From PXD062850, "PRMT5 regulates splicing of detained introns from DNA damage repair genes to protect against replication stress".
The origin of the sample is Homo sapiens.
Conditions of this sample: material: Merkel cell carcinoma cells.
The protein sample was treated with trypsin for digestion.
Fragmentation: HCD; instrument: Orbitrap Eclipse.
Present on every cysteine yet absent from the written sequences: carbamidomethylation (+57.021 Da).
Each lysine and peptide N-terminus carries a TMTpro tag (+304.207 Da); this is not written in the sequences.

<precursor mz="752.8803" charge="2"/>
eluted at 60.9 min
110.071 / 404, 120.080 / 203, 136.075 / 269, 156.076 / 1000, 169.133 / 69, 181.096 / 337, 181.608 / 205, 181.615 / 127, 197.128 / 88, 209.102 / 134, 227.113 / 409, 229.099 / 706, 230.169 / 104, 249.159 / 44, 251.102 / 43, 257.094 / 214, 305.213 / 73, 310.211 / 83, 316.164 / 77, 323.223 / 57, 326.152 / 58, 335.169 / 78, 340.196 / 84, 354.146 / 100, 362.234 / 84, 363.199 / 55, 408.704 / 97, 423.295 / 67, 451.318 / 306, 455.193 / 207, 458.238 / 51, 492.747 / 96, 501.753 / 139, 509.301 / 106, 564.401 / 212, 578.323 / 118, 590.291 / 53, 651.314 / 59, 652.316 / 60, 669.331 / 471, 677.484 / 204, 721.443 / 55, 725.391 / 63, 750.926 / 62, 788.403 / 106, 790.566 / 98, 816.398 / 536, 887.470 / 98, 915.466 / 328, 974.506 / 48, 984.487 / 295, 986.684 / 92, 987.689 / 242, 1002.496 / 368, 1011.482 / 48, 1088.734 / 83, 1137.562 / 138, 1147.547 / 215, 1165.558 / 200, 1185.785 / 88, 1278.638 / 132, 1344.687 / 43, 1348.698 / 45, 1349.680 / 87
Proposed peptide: GFCFVSYLAH
Confidence: secure
Modified residues: only the fixed ones
Elemental formula: C65[13C]7H102N14[15N]2O17S
Theoretical neutral mass: 1503.7505 Da
Precursor mass error: -3.0 ppm
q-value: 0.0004
Protein match: Aminopeptidase B (RNPEP, Q9H4A4)
Protein's organism: Homo sapiens
Residues whose order the peaks leave open: none
Fragment assignments: immonium H = 110.071, immonium F = 120.080, immonium Y = 136.075, y1 = 156.076, y2-H2O = 209.102, y2 = 227.113, internal SY = 251.102, whole tag = 305.213, y3 = 340.196, b1 = 362.234, b2 = 509.301, y5 = 590.291, b3-H2O = 651.314, b3 = 669.331, a4 = 788.403, b4 = 816.398, a5 = 887.470, b5 = 915.466, a6 = 974.506, b6-H2O = 984.487, b6 = 1002.496, a7 = 1137.562, b7-H2O = 1147.547, b7 = 1165.558, b8 = 1278.638, b9 = 1349.680